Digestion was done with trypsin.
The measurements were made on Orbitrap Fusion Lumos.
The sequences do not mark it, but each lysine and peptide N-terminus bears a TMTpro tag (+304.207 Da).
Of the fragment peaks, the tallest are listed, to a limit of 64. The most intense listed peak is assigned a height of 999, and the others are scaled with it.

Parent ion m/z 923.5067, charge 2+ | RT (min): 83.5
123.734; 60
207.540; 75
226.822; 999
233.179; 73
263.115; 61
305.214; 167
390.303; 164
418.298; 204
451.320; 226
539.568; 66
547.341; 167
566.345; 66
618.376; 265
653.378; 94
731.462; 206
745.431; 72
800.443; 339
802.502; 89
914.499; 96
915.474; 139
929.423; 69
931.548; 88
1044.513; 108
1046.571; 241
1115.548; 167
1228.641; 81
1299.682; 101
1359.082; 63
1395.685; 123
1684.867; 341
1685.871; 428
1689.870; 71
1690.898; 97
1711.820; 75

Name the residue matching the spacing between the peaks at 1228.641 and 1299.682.
The difference is 71.041, which corresponds to alanine (A), residue mass 71.037.

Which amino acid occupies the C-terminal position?
It is lysine (K).

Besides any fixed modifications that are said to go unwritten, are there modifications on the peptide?
No, there is none to report.

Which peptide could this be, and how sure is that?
{"IEALAEDFSDK": "99%"}

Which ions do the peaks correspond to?
tag ion (305.214), a1 (390.303), b1 (418.298), y1 (451.320), b2 (547.341), y2 (566.345), b3 (618.376), y3 (653.378), b4 (731.462), y4 (800.443), b5 (802.502), parent-H2O^2 (914.499), y5 (915.474), b6 (931.548), y6 (1044.513), b7 (1046.571), y7 (1115.548), y8 (1228.641), y9 (1299.682), b10 (1395.685)

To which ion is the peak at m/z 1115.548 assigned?
Ion y7 is the peak at m/z 1115.548: the last 7 residues (AEDFSDK), charge 1+.

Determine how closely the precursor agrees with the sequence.
Calculated m/z: 923.5081; error: -1.5 ppm.